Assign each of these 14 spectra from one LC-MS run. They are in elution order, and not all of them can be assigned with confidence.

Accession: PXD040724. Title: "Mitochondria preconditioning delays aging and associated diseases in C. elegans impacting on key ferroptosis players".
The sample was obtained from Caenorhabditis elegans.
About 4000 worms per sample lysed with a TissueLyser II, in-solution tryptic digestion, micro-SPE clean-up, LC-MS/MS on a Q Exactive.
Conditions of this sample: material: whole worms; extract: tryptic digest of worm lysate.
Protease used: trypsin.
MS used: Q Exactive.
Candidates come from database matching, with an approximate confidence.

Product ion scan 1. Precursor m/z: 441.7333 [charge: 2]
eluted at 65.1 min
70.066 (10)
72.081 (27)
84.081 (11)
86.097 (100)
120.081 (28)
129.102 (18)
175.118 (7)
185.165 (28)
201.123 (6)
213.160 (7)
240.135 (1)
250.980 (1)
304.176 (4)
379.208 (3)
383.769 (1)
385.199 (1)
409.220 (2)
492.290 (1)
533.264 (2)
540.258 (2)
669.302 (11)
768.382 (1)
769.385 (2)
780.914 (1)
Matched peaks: Imm-V 72.081, Imm-L/I 86.097, Imm-F 120.081, y1 175.118, a2 185.165, b2 213.160, y3 409.220, y4 540.258, y5 669.302, y6 768.382, y6 M+1 769.385
ID: IVEMFSR picked at isotope +1
Conf.: probable

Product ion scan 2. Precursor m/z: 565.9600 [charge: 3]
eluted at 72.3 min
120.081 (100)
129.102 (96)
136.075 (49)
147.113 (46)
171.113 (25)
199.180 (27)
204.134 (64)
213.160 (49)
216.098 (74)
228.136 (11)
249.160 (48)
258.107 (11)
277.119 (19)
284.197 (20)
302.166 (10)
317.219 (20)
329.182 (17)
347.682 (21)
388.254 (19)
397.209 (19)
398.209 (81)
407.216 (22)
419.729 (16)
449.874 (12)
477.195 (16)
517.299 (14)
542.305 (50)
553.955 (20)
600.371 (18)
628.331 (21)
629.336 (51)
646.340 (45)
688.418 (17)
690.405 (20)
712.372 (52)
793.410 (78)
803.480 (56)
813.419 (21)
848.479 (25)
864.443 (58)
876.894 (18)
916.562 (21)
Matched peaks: Imm-F 120.081, y1-H2O 129.102, y1 147.113, internal IG 171.113, y2 204.134, internal SAG 216.098, internal FE 277.119, y3 317.219, internal LSAG 329.182, y4 388.254, y7++ 397.209, b9-H2O++ 407.216, internal AFEE 477.195, y5 517.299, b6 542.305, y6-H2O 628.331, b7 629.336, y6 646.340, b8-H2O 712.372, y7 793.410, b9-H2O 813.419, y8 864.443
ID: RLSAGGSTTAFEEAIGK picked at isotope +1
Conf.: secure

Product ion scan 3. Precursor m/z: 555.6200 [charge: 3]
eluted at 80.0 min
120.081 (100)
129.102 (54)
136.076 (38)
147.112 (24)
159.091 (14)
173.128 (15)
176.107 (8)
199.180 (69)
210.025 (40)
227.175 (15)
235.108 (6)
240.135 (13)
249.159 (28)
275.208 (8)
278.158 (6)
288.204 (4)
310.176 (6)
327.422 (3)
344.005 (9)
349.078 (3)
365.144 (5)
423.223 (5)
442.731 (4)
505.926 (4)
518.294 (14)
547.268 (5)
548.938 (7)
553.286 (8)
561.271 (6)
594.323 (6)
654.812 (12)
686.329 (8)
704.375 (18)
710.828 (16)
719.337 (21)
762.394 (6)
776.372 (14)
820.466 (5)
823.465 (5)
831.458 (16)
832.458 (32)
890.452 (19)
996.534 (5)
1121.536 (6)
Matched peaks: y1-H2O 129.102, y1 147.112, Imm-W 159.091, a2 199.180, b2 227.175, y2 275.208, y4 518.294, y10++ 654.812, y5 704.375, y11-NH3++ 710.828, y11++ 719.337, y6 890.452
ID: LIESTTEWWNEKK picked at isotope +1
Conf.: secure

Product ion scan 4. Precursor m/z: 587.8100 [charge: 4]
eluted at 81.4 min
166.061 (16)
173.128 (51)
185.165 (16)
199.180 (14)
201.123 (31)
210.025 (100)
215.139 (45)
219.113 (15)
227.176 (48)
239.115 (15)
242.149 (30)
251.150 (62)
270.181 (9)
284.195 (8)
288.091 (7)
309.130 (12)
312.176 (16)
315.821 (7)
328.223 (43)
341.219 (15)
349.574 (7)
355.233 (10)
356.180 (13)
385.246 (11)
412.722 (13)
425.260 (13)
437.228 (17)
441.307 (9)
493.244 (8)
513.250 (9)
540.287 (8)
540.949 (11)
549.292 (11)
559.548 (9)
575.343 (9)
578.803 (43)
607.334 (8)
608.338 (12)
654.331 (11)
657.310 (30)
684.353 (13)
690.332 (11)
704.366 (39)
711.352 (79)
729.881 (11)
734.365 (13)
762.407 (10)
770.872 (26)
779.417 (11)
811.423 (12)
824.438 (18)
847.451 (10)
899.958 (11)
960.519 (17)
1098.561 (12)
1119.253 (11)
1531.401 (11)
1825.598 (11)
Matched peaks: b2 251.150, internal GVL 270.181, y2 312.176, y6++ 356.180, y7++ 412.722, y3 425.260, b3 437.228, y4 540.287, b5 607.334, b5 M+1 608.338, y5 654.331, y6 711.352, y7 824.438
ID: IHWLGPNYKEEGVLGNDIHR picked at isotope +1
Conf.: probable

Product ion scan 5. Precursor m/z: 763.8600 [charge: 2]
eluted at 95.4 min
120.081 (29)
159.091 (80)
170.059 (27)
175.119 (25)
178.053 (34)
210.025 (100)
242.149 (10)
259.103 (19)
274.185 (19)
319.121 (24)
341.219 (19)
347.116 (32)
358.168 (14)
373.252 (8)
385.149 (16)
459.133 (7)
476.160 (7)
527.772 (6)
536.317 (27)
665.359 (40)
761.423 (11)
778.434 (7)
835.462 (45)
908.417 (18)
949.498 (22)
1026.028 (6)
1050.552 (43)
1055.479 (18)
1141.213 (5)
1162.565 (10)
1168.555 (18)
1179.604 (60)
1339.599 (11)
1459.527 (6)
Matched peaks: Imm-W 159.091, y1 175.119, y2 274.185, a2 319.121, b2 347.116, y3 373.252, b3 476.160, y4 536.317, y5 665.359, y6-NH3 761.423, y6 778.434, y7 835.462, y8 949.498, y9 1050.552, y10-NH3 1162.565, y10 1179.604, y11 1339.599
ID: WC(+57.02)ETNGIEYVVR picked at isotope +1
Conf.: secure

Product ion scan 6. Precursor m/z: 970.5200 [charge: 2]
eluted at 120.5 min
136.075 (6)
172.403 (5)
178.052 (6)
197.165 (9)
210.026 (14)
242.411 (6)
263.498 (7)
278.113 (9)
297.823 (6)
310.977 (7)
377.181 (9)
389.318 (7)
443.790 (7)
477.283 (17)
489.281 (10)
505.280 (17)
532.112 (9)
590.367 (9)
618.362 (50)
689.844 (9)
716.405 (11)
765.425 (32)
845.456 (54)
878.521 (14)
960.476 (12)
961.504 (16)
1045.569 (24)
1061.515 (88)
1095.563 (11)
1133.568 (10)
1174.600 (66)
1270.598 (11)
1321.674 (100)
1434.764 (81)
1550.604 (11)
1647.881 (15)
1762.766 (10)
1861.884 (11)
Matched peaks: Imm-Y 136.075, internal YN 278.113, internal YNV 377.181, a4 477.283, y5 489.281, b4 505.280, a5 590.367, b5 618.362, y7 716.405, b6 765.425, y8 845.456, b7 878.521, y9 960.476, parent-NH3++ 961.504, y10 1061.515, y11 1174.600, y12 1321.674, y13 1434.764, y15 1647.881
ID: KYNVLFITDEVQSGLGR picked at isotope +1
Conf.: secure

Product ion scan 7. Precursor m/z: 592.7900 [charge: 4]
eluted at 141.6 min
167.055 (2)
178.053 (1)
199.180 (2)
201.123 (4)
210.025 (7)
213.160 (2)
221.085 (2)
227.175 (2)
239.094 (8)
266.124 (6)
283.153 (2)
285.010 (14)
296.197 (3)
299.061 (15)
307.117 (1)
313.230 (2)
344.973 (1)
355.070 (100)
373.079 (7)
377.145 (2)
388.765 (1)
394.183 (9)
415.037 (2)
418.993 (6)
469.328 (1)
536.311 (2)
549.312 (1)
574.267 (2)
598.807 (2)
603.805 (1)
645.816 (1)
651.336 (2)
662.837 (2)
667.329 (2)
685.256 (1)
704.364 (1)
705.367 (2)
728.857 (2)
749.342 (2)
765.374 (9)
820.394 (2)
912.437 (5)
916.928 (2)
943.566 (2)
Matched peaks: b3 266.124, b4 394.183, y4 536.311, b6-H2O 574.267, b11++ 598.807, y5 651.336, b12++ 662.837, b7 705.367, y6 765.374, b8 820.394, y7 912.437
ID: AGHQPTIDKFTQMFNDFLEK picked at isotope +1
Conf.: probable

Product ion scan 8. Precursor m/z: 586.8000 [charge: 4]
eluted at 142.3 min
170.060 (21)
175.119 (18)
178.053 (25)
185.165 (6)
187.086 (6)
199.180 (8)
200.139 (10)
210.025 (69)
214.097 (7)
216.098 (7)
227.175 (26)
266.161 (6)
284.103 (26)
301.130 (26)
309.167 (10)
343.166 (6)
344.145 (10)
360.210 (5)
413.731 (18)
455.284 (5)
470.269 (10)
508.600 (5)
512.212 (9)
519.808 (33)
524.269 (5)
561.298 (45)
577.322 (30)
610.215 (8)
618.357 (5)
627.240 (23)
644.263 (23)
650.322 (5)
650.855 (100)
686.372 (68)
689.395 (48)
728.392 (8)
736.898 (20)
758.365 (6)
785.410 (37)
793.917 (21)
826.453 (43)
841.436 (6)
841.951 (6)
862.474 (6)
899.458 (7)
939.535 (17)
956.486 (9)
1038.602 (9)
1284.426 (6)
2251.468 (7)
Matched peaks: y1 175.119, internal NT 216.098, internal HK 266.161, b2-NH3 284.103, b2 301.130, internal IDD 344.145, y7++ 413.731, y8++ 470.269, b4-NH3 512.212, y9++ 519.808, y5 561.298, y10++ 577.322, b5-NH3 627.240, b5 644.263, y11++ 650.855, y12++ 686.372, y6 689.395, y13-NH3++ 728.392, y13++ 736.898, y14-NH3++ 785.410, y14++ 793.917, y7 826.453, y15-NH3++ 841.951, y16-NH3++ 899.458, y8 939.535, y17-H2O++ 956.486, y9 1038.602
ID: WNIDDINTAFDVLHKGESLR picked at isotope +1
Conf.: secure

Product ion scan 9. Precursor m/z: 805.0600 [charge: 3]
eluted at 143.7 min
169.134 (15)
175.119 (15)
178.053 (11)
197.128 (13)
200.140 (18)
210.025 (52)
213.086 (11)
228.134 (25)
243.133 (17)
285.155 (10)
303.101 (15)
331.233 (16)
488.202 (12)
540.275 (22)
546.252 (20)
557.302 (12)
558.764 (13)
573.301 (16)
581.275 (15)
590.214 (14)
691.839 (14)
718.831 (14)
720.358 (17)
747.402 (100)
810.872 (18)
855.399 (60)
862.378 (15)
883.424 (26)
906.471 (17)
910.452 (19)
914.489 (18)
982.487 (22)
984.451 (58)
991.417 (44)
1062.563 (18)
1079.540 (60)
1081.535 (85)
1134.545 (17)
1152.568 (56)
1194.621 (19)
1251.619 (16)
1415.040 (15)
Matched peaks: internal GVA 228.134, y3 331.233, y7 747.402, y8 910.452, b9 991.417, y10 1081.535, y11-H2O 1134.545, y11 1152.568, y12 1251.619
ID: MFNVNDNVGVAVAGNYPDGFALK picked at isotope +1
Conf.: favoured

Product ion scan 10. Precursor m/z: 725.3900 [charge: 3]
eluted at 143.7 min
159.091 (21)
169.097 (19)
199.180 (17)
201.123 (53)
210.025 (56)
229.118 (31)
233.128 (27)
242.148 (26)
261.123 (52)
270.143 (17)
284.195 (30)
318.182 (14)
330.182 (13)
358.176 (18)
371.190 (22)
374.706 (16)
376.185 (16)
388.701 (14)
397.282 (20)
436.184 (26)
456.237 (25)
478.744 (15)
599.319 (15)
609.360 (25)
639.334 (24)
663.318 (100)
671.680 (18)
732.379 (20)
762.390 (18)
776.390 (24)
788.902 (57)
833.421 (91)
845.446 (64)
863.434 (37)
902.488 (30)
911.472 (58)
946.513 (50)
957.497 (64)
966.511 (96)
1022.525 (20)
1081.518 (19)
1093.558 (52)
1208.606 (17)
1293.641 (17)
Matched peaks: b2 242.148, b3 371.190, y10++ 609.360, y13++ 788.902, y14++ 845.446, y16-H2O++ 957.497, y16++ 966.511
ID: IQEILEDDFFVPVIPSRR picked at isotope +1
Conf.: probable

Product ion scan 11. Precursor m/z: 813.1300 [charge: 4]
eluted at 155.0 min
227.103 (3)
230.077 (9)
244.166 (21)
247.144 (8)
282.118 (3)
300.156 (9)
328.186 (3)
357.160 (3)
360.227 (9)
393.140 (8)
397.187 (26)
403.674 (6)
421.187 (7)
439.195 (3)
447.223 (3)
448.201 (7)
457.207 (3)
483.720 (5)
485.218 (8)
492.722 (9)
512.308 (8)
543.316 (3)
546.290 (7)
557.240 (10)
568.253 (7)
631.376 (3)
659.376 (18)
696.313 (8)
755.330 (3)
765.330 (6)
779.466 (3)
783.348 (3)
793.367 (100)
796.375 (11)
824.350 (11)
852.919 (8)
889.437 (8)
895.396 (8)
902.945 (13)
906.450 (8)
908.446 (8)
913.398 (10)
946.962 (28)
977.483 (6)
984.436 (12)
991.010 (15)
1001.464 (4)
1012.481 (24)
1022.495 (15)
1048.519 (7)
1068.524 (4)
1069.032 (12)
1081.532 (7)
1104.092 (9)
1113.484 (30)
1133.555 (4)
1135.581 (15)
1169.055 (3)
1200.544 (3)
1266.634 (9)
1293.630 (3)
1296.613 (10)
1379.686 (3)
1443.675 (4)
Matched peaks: y2 244.166, b3 282.118, internal VAE 300.156, b10-H2O++ 448.201, b10++ 457.207, b11-H2O++ 483.720, b11++ 492.722, y5 543.316, b12++ 557.240, b8 755.330, b9-H2O 824.350, b10-H2O 895.396, y15++ 902.945, b10 913.398, b11 984.436, y18++ 1068.524, y18++ M+1 1069.032, b12 1113.484, y11 1296.613, y12 1443.675
ID: SGHPTSSTSAAEIMSTLFFSEMKYDVAEPK picked at isotope +1
Conf.: probable

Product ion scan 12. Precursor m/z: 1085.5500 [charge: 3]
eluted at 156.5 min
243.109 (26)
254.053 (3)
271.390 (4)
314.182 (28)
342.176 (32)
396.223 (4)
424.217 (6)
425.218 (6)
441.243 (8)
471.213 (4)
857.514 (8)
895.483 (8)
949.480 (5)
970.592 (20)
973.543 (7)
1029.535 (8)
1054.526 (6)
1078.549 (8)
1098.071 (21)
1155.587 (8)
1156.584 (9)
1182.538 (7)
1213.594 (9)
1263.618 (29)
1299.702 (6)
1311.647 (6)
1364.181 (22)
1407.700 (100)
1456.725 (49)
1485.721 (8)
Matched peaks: b3 243.109, a4 314.182, b4 342.176, b5-NH3 424.217, b5 441.243, y9 857.514, y10 970.592, y21++ 1098.071, y22++ 1155.587, y24++ 1263.618, y25-NH3++ 1311.647, y28++ 1456.725
ID: AGNVVSSITDDSYGVRYPTADDLSGAAIGLLR picked at isotope +1
Conf.: probable

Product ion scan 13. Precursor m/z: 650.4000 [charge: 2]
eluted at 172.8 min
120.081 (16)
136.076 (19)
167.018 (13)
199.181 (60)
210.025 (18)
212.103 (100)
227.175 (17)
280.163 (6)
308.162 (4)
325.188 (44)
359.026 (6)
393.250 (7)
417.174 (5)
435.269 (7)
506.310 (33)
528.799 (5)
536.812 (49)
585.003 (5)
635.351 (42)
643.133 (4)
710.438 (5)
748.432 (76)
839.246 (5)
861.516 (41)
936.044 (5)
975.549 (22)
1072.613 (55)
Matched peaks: Imm-F 120.081, a2 199.181, internal PN 212.103, b2 227.175, internal IPN 325.188, y3 435.269, y4 506.310, y9++ 536.812, y5 635.351, y6 748.432, y7 861.516, y8 975.549, y9 1072.613
ID: IIPNILEAFIR picked at isotope +1
Conf.: secure

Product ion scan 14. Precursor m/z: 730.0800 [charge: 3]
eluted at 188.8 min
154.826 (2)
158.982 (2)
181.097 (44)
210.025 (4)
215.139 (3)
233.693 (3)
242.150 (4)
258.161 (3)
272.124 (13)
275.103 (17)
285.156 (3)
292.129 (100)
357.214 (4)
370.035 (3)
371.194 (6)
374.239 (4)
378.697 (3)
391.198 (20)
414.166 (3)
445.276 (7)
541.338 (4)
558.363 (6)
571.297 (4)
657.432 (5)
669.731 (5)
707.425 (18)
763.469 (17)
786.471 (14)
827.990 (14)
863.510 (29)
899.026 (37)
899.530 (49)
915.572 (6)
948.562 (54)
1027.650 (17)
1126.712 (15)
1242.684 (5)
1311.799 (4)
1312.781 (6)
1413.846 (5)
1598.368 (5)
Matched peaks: internal IT 215.139, internal VAA 242.150, internal AAE 272.124, b2-NH3 275.103, internal NAV 285.156, b2 292.129, y3-NH3 357.214, internal VAAE 371.194, y3 374.239, b3 391.198, y4 445.276, y5-NH3 541.338, y5 558.363, y6 657.432, y14++ 763.469, y7 786.471, y15++ 827.990, y16++ 863.510, y17++ 899.026, y17++ M+1 899.530, y18++ 948.562, y9 1027.650, y10 1126.712, y12 1311.799
ID: YQVAAEITNAVLKEVLANIK picked at isotope +1
Conf.: secure